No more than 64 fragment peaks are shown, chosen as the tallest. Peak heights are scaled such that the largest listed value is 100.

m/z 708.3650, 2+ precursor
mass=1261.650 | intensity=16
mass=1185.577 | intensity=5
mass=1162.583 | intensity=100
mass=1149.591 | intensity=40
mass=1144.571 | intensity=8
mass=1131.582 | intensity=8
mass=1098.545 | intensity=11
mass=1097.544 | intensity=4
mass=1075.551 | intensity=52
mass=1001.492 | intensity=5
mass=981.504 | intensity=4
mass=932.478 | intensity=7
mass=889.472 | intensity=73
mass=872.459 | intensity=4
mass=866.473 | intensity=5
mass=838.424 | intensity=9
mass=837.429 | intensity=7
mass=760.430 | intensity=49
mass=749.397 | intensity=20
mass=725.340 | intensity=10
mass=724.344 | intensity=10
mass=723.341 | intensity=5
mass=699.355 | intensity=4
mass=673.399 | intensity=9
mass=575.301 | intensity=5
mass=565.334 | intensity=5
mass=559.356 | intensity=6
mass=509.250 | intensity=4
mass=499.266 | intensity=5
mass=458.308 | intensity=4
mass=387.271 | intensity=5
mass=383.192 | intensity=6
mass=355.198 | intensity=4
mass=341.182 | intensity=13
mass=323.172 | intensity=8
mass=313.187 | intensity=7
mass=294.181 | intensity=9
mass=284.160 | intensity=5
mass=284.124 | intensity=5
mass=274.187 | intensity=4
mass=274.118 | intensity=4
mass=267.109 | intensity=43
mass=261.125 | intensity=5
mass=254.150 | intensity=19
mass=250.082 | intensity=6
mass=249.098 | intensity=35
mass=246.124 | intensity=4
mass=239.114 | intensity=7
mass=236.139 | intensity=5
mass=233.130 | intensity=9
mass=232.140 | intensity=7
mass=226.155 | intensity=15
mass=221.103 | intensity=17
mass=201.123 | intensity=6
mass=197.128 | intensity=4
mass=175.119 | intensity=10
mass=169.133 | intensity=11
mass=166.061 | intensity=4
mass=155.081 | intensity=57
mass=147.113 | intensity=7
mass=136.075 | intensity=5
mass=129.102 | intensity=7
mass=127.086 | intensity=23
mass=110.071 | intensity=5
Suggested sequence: GPVSWESNTALVR - near certain
Stretches of unproven order: G1-P2
Interpreted peaks: 127.086 is a2; 155.081 is b2; 169.133 is internal PV-CO; 175.119 is y1; 197.128 is internal PV; 226.155 is a3; 236.139 is b3-H2O; 246.124 is internal SW-CO; 254.150 is b3; 274.118 is internal SW; 274.187 is y2; 284.160 is internal PVS; 313.187 is a4; 323.172 is b4-H2O; 341.182 is b4; 387.271 is y3; 458.308 is y4; 509.250 is b5-H2O; 559.356 is y5; 673.399 is y6; 699.355 is precursor-H2O++; 760.430 is y7; 889.472 is y8; 1075.551 is y9; 1144.571 is y10-H2O; 1162.583 is y10; 1261.650 is y11

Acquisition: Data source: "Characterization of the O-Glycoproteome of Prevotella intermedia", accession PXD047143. Sampled organism(s): Prevotella intermedia ATCC 25611 = DSM 20706. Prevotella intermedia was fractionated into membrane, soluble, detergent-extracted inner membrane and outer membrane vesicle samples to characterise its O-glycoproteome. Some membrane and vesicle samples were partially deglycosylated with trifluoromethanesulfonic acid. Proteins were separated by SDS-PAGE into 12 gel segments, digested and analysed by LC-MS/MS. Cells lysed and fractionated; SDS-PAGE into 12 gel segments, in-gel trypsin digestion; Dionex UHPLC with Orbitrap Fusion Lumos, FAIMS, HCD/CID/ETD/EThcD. Sample details: strain: ATCC 25611. The enzyme used for digestion was trypsin. Acquisition was done on Orbitrap Fusion Lumos.